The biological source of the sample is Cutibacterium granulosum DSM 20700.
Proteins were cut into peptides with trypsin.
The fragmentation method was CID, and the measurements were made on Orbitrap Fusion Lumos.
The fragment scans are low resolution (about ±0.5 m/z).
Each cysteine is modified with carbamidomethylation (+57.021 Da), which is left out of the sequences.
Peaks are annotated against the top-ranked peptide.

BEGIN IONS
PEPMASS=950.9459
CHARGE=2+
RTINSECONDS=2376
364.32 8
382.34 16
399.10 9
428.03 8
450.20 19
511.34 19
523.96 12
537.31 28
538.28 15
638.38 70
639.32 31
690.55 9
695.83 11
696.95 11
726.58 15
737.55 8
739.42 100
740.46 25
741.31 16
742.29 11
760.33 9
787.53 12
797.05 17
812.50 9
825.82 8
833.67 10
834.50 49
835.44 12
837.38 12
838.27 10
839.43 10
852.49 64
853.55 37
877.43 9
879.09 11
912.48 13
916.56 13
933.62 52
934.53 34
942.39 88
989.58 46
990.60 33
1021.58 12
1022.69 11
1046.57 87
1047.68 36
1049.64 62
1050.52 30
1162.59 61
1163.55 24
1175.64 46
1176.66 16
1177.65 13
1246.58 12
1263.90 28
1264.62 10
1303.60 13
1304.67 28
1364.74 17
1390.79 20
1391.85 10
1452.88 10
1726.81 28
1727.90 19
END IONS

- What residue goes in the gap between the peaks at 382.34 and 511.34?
  The difference is 129.00, which corresponds to glutamate (E), residue mass 129.04.

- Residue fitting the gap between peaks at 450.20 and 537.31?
  Gap: 87.11 | Match: serine (S) | Residue mass: 87.03

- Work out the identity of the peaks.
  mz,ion
450.20,y3
537.31,y4
638.38,y5
739.42,y6
852.49,y7
989.58,y8
1046.57,y9
523.96,y9²⁺
1175.64,y10
1303.60,y11
1390.79,y12
695.83,y12²⁺
760.33,y13²⁺
382.34,b3
511.34,b4
912.48,b8
1049.64,b9
1162.59,b10
1364.74,b12
1726.81,b15
364.32,b3-H2O
837.38,b7-H2O
1246.58,b11-NH3
942.39,parent-H2O²⁺
639.32,y5+i
740.46,y6+i
853.55,y7+i
990.60,y8+i
1047.68,y9+i
1050.52,b9+i
1163.55,b10+i
1176.66,y10+i
1391.85,y12+i
1727.90,b15+i

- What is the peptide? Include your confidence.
  * AYFESQEGHLTTSFQR, firm